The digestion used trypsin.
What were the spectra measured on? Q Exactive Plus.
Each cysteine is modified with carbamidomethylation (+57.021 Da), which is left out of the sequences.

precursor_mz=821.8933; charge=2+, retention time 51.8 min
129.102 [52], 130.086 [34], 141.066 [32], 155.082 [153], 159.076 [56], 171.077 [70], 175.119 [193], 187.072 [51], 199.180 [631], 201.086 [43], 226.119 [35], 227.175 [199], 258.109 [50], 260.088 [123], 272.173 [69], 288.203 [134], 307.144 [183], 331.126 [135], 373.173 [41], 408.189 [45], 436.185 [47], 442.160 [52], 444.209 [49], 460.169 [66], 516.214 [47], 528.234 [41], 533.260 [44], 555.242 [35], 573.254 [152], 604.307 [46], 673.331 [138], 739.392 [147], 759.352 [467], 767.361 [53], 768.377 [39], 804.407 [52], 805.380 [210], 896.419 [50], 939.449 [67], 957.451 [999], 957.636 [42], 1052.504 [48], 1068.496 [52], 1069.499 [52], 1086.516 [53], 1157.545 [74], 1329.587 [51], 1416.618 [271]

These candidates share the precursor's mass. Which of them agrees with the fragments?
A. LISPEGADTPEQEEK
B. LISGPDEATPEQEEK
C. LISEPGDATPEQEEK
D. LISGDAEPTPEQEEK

D: LISGDAEPTPEQEEK. Count the b and y ions that match: 5 for A, 5 for B, 5 for C and 8 for D.

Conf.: 99%
Peak identities:
- 533.260: y4
- 759.352: y6
- 957.451: y8
- 1086.516: y9
- 1157.545: y10
- 1329.587: y12
- 1416.618: y13
- 227.175: b2
- 129.102: y1-H2O
- 130.086: y1-NH3
- 939.449: y8-H2O
- 1068.496: y9-H2O
- 199.180: a2
- 159.076: internal DA-CO
- 187.072: internal DA
- 201.086: internal AE
- 258.109: internal EQ
- 260.088: internal SGD
- 331.126: internal SGDA
- 373.173: internal ISGD
- 1069.499: y9-H2O M+1